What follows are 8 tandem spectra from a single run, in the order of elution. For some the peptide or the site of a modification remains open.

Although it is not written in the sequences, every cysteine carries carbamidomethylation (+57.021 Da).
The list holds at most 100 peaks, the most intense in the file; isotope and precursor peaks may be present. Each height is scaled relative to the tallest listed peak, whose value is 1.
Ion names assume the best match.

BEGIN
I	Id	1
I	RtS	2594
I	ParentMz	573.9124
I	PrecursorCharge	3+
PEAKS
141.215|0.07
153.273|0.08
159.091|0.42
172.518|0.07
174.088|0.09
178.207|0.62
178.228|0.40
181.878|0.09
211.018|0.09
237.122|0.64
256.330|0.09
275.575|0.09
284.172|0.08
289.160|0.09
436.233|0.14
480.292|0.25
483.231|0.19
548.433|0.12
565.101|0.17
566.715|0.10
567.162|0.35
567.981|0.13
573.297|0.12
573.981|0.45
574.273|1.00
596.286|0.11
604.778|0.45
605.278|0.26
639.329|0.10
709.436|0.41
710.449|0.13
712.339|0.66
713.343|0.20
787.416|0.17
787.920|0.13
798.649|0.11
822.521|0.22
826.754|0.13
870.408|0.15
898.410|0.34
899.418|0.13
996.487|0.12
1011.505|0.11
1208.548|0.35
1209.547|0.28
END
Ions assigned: 289.160 -> y2 +NR, 436.233 -> y3 +F, 996.487 -> y7, 1208.548 -> y9 +PD, 604.778 -> y9(2+), 237.122 -> a2, 605.278 -> y9(2+) 13C, 1209.547 -> y9 13C
Potential peptides:
1. TYSCPDCGK[+114.0429]TFNR [90%]
Theoretical neutral mass: 1718.7141 Da; Bond coverage: 4 of 12
Another precursor seems to contribute: RNPDTQWITKPVHK, charge 3, m/z 573.98; its peaks: 284.172 -> y2, 480.292 -> y4, 483.231 -> b4, 709.436 -> y6, 712.339 -> b6, 822.521 -> y7, 1011.505 -> b8

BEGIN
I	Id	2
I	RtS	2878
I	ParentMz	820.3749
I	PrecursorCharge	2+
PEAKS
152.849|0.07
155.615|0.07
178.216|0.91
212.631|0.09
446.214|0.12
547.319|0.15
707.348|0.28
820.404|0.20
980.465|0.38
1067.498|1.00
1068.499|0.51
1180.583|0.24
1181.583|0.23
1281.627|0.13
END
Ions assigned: 547.319 -> y4, 707.348 -> y5 +C, 980.465 -> y7 +CI, 1067.498 -> y8 +S, 1180.583 -> y9 +L, 1281.627 -> y10 +T, 1068.499 -> y8 13C, 1181.583 -> y9 13C
Potential peptides:
1. ADGDTLSCICGK[+114.0429]TK [85%]
2. ADGDTLSCICGKTK[+114.0429] [5%]
Localization is not certain.
Theoretical neutral mass: 1638.7342 Da; Bond coverage: 6 of 13

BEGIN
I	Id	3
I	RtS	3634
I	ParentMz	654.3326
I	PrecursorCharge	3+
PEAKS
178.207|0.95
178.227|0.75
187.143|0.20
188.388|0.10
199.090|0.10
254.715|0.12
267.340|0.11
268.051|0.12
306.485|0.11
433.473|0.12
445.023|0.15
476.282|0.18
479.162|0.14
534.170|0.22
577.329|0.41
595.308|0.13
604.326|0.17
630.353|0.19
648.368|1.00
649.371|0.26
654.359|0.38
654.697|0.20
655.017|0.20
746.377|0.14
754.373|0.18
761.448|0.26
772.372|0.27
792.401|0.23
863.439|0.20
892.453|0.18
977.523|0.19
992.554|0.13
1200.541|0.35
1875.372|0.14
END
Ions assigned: 476.282 -> y4, 577.329 -> y5 +T, 648.368 -> y6 +A, 761.448 -> y7 +I, 977.523 -> y9 +SE, 595.308 -> y11(2+) +PD, 772.372 -> b6, 1200.541 -> b10, 630.353 -> y6-H2O, 754.373 -> b6-H2O, 649.371 -> y6 13C
Potential peptides:
1. EK[+114.0429]LTADPDSEIATTSLR [90%]
Theoretical neutral mass: 1959.9749 Da; Bond coverage: 6 of 16

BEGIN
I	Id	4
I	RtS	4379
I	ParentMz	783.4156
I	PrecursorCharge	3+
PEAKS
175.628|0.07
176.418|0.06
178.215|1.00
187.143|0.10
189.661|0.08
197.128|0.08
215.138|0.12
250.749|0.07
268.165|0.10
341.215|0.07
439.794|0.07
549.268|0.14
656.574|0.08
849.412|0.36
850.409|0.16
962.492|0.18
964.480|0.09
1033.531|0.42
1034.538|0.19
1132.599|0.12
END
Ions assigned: 549.268 -> y4, 849.412 -> y7 +AQT, 962.492 -> y8 +I, 1033.531 -> y9 +A, 1132.599 -> y10 +V, 215.138 -> b2 +LT, 197.128 -> b2-H2O, 268.165 -> b3-H2O, 187.143 -> a2, 850.409 -> y7 13C, 1034.538 -> y9 13C
Potential peptides:
1. LTAMTLK[+114.0429]TNQVAIAQTLECK [90%]
Theoretical neutral mass: 2347.2240 Da; Bond coverage: 6 of 19

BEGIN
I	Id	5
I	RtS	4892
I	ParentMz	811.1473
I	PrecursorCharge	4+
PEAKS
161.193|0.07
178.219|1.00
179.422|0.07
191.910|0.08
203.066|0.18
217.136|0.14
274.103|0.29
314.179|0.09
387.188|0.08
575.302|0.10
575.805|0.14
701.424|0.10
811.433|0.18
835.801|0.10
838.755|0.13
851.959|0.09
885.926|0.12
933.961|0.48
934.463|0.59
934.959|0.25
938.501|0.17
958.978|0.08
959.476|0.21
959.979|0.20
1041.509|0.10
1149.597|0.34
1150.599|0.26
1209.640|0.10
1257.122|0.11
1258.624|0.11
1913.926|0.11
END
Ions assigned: 938.501 -> y8, 1149.597 -> y10 +PN, 575.302 -> y10(2+), 203.066 -> b2 +SD, 274.103 -> b3 +A, 387.188 -> b4 +L, 575.805 -> y10(2+) 13C, 1150.599 -> y10 13C
Potential peptides:
1. SDALETLGFLNHYQM[+15.9949]K[+114.0429]NPNGPYPYTLK [60%]
2. something else [40%]

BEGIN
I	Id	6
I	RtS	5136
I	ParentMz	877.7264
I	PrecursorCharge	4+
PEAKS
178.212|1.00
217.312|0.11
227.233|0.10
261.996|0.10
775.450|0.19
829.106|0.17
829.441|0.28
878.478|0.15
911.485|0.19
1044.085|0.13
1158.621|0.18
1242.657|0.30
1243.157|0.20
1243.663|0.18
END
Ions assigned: 775.450 -> y6, 1158.621 -> y21(2+), 1242.657 -> y23(2+) +PA, 911.485 -> b8, 1243.157 -> y23(2+) 13C, 1243.663 -> y23(2+) 13C2
Potential peptides:
1. AVK[+114.0429]AQIADLPAGSSGNILVELDEAQKPYLVQR [60%]
2. something else [40%]

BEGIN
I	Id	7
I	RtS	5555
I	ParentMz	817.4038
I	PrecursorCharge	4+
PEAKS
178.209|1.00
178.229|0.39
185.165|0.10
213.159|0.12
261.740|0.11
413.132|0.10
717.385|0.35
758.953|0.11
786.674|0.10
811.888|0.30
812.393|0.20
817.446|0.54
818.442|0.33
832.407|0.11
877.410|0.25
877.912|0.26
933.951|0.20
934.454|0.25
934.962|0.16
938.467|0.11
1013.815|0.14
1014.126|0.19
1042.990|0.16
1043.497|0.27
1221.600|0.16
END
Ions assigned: 717.385 -> y7, 832.407 -> y8 +D, 811.888 -> y15(2+), 877.410 -> y16(2+) +M, 933.951 -> y17(2+) +I, 1042.990 -> y19(2+) +SM, 213.159 -> b2 +VL, 185.165 -> a2, 812.393 -> y15(2+) 13C, 877.912 -> y16(2+) 13C, 934.454 -> y17(2+) 13C, 934.962 -> y17(2+) 13C2, 1043.497 -> y19(2+) 13C
Potential peptides:
1. VLQDWNALK[+114.0429]SMIMFGSQENKDPLSASSR [90%]
Theoretical neutral mass: 3265.5860 Da; Bond coverage: 7 of 27

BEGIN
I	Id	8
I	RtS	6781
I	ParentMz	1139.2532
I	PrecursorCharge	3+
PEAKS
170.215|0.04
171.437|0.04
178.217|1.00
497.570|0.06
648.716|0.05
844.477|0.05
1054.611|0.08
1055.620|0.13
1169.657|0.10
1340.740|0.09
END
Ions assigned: 844.477 -> y8, 1054.611 -> y10 +PI, 1169.657 -> y11 +D
Potential peptides:
1. DNPGNFVK[+114.0429]TEETLFEIQGIDPIASAIQNLK [60%]
2. something else [40%]

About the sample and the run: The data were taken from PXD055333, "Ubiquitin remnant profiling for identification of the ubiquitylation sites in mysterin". The sample material stems from Homo sapiens. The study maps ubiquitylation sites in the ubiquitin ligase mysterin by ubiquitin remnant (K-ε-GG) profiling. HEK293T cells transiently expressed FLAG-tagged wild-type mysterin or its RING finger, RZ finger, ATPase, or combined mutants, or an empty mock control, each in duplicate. Recorded for this sample: strain: HEK293T; material: cells; genotype: mysterin ATPase mutant (K2426A/K2775A) overexpression; extract: K-ε-GG ubiquitin remnant peptide enrichment. Protein cleavage by trypsin. Spectra were acquired by HCD fragmentation; the instrument was Orbitrap Fusion Lumos.